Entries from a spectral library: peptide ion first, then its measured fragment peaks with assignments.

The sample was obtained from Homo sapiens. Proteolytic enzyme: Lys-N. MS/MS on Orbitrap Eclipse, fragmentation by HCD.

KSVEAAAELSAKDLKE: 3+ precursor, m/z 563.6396
120.081 10
129.102 100
129.969 4
130.050 10 y1-H2O
136.075 7
139.487 4
148.060 16 y1
159.113 5
183.150 5
212.136 4
215.141 5
229.022 16
232.558 4
242.187 7
261.972 8
276.156 6 y2
389.237 6 y3
452.260 6 y8^2+
470.274 8
485.316 5
511.263 7
515.282 11 b5
541.634 9
541.968 22
545.779 8
550.304 11
557.967 8 prec-NH3^3+
575.629 6
586.319 12 b6
628.362 5
631.837 17
643.383 7
650.841 12 b13^2+
651.326 7
657.357 12 b7
666.299 7
674.380 7
687.862 6 y13^2+
688.372 14
719.381 5
737.914 10
771.419 5
780.914 9 y15^2+
786.393 24 b8
787.407 10
790.430 17 y7
799.431 9
899.484 7 b9
904.516 6
1049.339 6
1103.599 8 y10
Reliability: 99%

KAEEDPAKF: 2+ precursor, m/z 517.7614
120.081 6 imm. F
127.317 3
129.102 100
136.076 4
141.103 3
147.077 4
156.902 3
166.086 4 y1
189.550 3
200.140 7 b2
204.226 3
217.738 3
229.026 11
282.262 3
294.181 9 y2
297.192 8 internal PAK
444.231 4
451.756 3
460.754 14
462.272 17 y4
486.258 3
508.787 5
509.275 4
556.224 5 b5-NH3
573.251 29 b5
599.259 3
692.337 4
713.348 5 a7
723.340 3 b7-H2O
741.338 32 b7
742.329 7
835.385 4 y7
906.424 12 y8
973.218 3
1018.632 3
Reliability: 99%

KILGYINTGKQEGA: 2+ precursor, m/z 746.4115
129.102 100
136.076 10 imm. Y
147.076 8 y2
150.632 6
153.621 6
182.267 7
197.165 20
214.190 9 a2
226.907 6
229.036 39
334.176 8 internal LGY
355.268 7 b3
547.362 9
589.295 10 y6
658.308 7
690.343 11 y7
732.350 7
733.281 7
756.392 9
804.385 16 y8
862.440 8
917.469 15 y9
975.527 9
1088.647 16 b10
1137.548 16 y11
1250.643 20 y12
Reliability: 99%